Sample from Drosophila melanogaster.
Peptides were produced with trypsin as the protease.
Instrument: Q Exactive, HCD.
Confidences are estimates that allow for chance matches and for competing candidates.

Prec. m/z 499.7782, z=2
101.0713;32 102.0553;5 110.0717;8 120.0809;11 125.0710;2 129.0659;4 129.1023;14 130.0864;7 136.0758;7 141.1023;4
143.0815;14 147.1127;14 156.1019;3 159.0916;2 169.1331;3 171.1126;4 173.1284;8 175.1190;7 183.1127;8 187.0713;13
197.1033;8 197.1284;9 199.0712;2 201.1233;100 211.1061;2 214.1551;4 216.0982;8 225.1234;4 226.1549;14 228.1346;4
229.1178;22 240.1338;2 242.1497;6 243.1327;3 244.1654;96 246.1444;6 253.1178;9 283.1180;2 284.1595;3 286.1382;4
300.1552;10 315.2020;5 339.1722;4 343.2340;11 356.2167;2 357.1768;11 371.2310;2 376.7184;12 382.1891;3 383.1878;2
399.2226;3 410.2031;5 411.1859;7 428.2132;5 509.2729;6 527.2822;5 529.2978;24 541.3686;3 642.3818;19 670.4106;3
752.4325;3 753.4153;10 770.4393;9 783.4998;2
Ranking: {"DLQLGEVPK": "99%"}
Modifications: none
Formula: C44H75N11O15
Calculated monoisotopic mass: 997.5444 Da
Matched intensity: 74%
Bonds covered: 7 of 8
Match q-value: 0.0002
Neutral mass: 997.542 Da
Order not shown by the fragments: D1-L2
What each peak is: {"immonium Q": 101.0713, "immonium E": 102.0553, "y1-H2O": 129.1023, "y1-NH3": 130.0864, "y1": 147.1127, "internal VP-CO": 169.1331, "internal LG": 171.1126, "internal GE": 187.0713, "internal VP": 197.1284, "a2": 201.1233, "b2-H2O": 211.1061, "internal LQ-CO": 214.1551, "y2-H2O": 226.1549, "b2": 229.1178, "internal LQ": 242.1497, "y2": 244.1654, "internal GEV": 286.1382, "internal LGE": 300.1552, "y3": 343.2340, "b3": 357.1768, "y7-H2O++": 376.7184, "internal LGEV": 399.2226, "internal QLGE": 428.2132, "b5-H2O": 509.2729, "b5": 527.2822, "y5": 529.2978, "y6": 642.3818, "y7-H2O": 752.4325, "y7-NH3": 753.4153, "y7": 770.4393}